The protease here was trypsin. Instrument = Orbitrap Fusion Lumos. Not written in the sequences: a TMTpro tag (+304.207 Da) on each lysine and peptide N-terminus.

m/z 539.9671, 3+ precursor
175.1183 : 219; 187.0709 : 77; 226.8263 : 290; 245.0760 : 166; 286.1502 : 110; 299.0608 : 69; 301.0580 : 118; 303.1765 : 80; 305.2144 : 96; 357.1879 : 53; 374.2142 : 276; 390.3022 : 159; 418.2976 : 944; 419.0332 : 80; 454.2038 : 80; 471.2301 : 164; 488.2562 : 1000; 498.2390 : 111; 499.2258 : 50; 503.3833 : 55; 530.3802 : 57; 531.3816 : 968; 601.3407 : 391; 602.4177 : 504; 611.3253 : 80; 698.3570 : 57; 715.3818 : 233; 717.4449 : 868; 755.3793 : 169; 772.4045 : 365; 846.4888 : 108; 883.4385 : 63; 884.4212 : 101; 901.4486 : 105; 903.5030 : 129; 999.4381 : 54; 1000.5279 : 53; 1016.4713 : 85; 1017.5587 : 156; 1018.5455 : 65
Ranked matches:
* LLADEGNINAQR (confident)
PTMs: only the fixed ones; Chemical formula: C62[13C]7H117N19[15N]2O23; Monoisotopic mass: 1616.8807 Da; Error: -0.7 ppm; Bonds covered: 11 of 11; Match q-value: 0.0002; Observed mass: 1616.879 Da; Residues the ladder does not order: none
Assignments: 175.1183 [y1], 187.0709 [int AD], 245.0760 [int DE], 286.1502 [y2-NH3], 303.1765 [y2], 305.2144 [cleaved tag], 357.1879 [y3-NH3], 374.2142 [y3], 390.3022 [a1], 418.2976 [b1], 471.2301 [y4-NH3], 488.2562 [y4], 503.3833 [a2], 531.3816 [b2], 601.3407 [y5], 602.4177 [b3], 698.3570 [y6-NH3], 715.3818 [y6], 717.4449 [b4], 755.3793 [y7-NH3], 772.4045 [y7], 846.4888 [b5], 883.4385 [y8-H2O], 884.4212 [y8-NH3], 901.4486 [y8], 903.5030 [b6], 999.4381 [y9-NH3], 1000.5279 [b7-NH3], 1016.4713 [y9], 1017.5587 [b7]